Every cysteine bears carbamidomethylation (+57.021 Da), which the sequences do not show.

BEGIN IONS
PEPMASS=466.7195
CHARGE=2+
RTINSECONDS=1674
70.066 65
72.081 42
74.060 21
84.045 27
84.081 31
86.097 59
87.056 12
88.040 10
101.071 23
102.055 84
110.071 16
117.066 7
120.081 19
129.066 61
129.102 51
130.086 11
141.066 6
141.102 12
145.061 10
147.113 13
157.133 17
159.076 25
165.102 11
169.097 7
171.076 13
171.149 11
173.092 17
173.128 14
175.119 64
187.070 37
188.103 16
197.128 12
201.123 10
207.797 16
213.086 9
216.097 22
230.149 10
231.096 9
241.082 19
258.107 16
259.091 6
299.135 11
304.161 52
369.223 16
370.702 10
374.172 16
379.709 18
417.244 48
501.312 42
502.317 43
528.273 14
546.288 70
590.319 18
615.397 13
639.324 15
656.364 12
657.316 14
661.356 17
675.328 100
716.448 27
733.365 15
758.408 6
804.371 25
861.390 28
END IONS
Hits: {"AGEEEIER": "99%"}
PTMs: none | Chemical formula: C37H61N11O17 | Mass error: -0.3 ppm | Matched intensity: 44% | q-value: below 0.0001 | Protein match: Ribosomal RNA small subunit methyltransferase H (rsmH, A0A9R0UBN4) | Residues: 291-298 | Species: Amycolatopsis mediterranei | Residues whose order the peaks leave open: none
Peaks accounted for: 675.328 y(5), 102.055 imm E, 546.288 y(4), 175.119 y(1), 129.066 b(2), 86.097 imm L/I, 304.161 y(2), 417.244 y(3), 861.390 y(7), 84.045 imm E-H2O, 804.371 y(6), 101.071 a(2), 258.107 b(3), 528.273 y(4)-H2O, 657.316 y(5)-H2O

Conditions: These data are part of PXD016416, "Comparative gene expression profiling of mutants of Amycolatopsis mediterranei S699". Organism(s): Amycolatopsis mediterranei S699. Conditions of this sample: material: cells. Proteins were proteolysed with trypsin. Measured on Q Exactive.